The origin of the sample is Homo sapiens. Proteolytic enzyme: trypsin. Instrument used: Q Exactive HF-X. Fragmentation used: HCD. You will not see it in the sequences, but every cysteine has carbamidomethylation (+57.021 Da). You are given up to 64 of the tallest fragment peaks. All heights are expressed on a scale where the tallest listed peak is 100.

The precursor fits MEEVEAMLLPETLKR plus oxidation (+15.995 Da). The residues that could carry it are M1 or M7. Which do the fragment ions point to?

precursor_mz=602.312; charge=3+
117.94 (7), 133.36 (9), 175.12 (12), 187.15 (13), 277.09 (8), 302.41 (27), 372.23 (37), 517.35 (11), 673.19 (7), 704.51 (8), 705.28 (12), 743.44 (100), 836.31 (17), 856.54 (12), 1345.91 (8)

b2 at 277.09 and b6 at 705.28 will fit M1 but will not fit M7. With the modification at M1, the peptide reads M[+15.9949]EEVEAMLLPETLKR.

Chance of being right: 0.95
Peak labels:
* 175.12 = y1
* 517.35 = y4
* 743.44 = y6
* 372.23 = y6²⁺
* 856.54 = y7
* 277.09 = b2
* 705.28 = b6
* 836.31 = b7